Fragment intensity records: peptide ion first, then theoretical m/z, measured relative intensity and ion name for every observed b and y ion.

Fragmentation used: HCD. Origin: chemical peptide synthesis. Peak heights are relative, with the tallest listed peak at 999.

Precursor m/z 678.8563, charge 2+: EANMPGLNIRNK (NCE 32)
147.113:40 = y1+
201.087:60 = b2+
261.156:10 = y2+
315.130:440 = b3+
417.257:30 = y3+
446.170:40 = b4+
456.275:220 = y8++
521.795:60 = y9++
530.341:20 = y4+
578.816:30 = y10++
614.335:50 = y11++
644.384:70 = y5+
757.468:20 = y6+
814.489:110 = y7+
911.542:999 = y8+
1042.583:80 = y9+
1156.625:30 = y10+

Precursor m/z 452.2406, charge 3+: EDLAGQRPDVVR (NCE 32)
175.119:130 = y1+
245.077:90 = b2+
274.187:10 = y2+
293.171:20 = y5++
358.161:10 = b3+
371.222:40 = y6++
373.256:150 = y3+
435.251:60 = y7++
463.762:969 = y8++
488.283:20 = y4+
499.281:999 = y9++
555.823:290 = y10++
585.336:160 = y5+
613.336:100 = y11++

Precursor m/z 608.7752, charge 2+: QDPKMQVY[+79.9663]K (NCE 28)
147.113:40 = y1+
244.093:80 = b2+
390.142:110 = y2+
438.706:20 = y6++
487.232:999 = y7++
489.211:50 = y3+
544.746:10 = y8++
617.269:30 = y4+
748.310:120 = y5+
876.405:20 = y6+
973.458:280 = y7+
1070.438:10 = b8+

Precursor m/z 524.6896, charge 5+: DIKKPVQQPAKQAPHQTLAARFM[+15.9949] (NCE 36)
166.053:140 = y1+
229.118:160 = b2+
306.152:100 = y5++
313.122:100 = y2+
357.213:30 = b3+
362.694:10 = y6++
454.602:20 = b12+++
462.903:170 = y12+++
469.223:110 = y3+
469.277:140 = b8++
478.281:90 = b13+++
485.308:50 = b4+
505.601:20 = y13+++
510.631:50 = b14+++
517.803:20 = b9++
540.260:619 = y4+
545.777:100 = y9++
553.322:100 = b10++
556.318:230 = b15+++
561.631:40 = y15+++
594.303:150 = y10++
599.004:150 = b16+++
611.297:999 = y5+
617.369:80 = b11++
629.822:100 = y11++
632.687:140 = b17+++
647.004:20 = y17+++
681.429:20 = b6+
693.851:70 = y12++
712.377:120 = y19+++
716.917:30 = b13++
724.381:240 = y6+
757.898:50 = y13++
793.417:30 = y14++
809.488:30 = b7+
825.429:210 = y7+
833.973:60 = b15++
841.943:80 = y15++
937.547:40 = b8+
953.487:70 = y8+
1187.599:20 = y10+

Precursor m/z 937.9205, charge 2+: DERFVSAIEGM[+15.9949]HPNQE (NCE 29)
148.060:50 = y1+
276.119:130 = y2+
390.162:90 = y3+
401.178:70 = b3+
487.215:999 = y4+
552.770:30 = b10++
624.274:160 = y5+
647.315:110 = b5+
694.817:140 = b12++
734.347:60 = b6+
800.365:180 = b14++
805.384:100 = b7+
815.886:90 = y14++
828.331:110 = y7+
864.394:260 = b15++
880.407:380 = y15++
918.468:170 = b8+
957.373:60 = y8+
1047.510:210 = b9+
1070.457:40 = y9+
1104.532:70 = b10+
1228.526:40 = y11+
1251.567:110 = b11+
1388.626:190 = b12+

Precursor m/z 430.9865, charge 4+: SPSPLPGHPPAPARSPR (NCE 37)
175.119:30 = y1+
185.092:240 = b2+
272.124:30 = b3+
272.172:20 = y2+
316.851:60 = y9+++
342.201:40 = y6++
359.204:20 = y3+
362.537:40 = y10+++
377.720:30 = y7++
413.895:80 = y12+++
426.246:370 = y8++
474.772:999 = y9++
543.302:40 = y10++
571.812:70 = y11++
620.339:430 = y12++
676.881:40 = y13++
683.395:20 = y6+
725.407:10 = y14++
754.432:10 = y7+
851.485:50 = y8+
948.537:60 = y9+

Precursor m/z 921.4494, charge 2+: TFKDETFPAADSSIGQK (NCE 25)
147.113:20 = y1+
249.123:30 = b2+
275.171:10 = y2+
332.193:120 = y3+
377.218:40 = b3+
445.277:30 = y4+
492.245:120 = b4+
532.309:30 = y5+
619.341:140 = y6+
621.288:300 = b5+
722.336:130 = b6+
734.368:70 = y7+
797.391:400 = y15++
805.405:70 = y8+
848.397:20 = b16++
869.404:410 = b7+
870.926:40 = y16++
876.442:50 = y9+
966.457:20 = b8+
973.495:999 = y10+
1037.494:30 = b9+
1108.531:40 = b10+
1120.563:220 = y11+
1221.611:150 = y12+
1223.558:60 = b11+
1350.654:80 = y13+
1465.681:170 = y14+
1510.706:30 = b14+
1593.776:20 = y15+